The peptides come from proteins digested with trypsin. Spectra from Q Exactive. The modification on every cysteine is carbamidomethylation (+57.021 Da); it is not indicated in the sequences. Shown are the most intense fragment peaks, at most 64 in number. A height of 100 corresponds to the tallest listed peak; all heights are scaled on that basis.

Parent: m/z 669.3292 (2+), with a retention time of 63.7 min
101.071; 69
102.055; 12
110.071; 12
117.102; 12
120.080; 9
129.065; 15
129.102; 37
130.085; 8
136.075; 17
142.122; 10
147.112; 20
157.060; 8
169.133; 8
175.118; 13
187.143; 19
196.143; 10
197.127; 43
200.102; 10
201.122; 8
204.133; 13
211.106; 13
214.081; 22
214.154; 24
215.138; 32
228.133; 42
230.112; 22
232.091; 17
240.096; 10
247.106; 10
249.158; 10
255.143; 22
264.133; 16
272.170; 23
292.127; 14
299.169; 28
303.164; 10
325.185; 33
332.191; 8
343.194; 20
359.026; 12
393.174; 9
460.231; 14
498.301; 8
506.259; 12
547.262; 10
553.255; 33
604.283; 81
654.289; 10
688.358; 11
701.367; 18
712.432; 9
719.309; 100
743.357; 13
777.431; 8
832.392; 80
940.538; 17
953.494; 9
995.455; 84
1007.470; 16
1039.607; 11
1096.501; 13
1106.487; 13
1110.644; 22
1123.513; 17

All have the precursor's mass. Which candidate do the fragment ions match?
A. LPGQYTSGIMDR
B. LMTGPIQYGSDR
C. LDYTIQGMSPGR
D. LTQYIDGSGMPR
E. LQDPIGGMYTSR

Result: D, LTQYIDGSGMPR. Matched b and y ion counts: 1 for A, 2 for B, 3 for C, 12 for D and 2 for E.

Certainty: 99%
Fragment ions:
- 175.118: y1
- 272.170: y2
- 460.231: y4
- 547.262: y5
- 604.283: y6
- 719.309: y7
- 832.392: y8
- 995.455: y9
- 1123.513: y10
- 215.138: b2
- 343.194: b3
- 506.259: b4
- 255.143: y2-NH3
- 1106.487: y10-NH3
- 553.255: y10-H2O++
- 197.127: b2-H2O
- 325.185: b3-H2O
- 187.143: a2
- 230.112: internal TQ
- 264.133: internal QY-CO
- 292.127: internal QY
- 393.174: internal TQY
- 101.071: imm(Q)
- 136.075: imm(Y)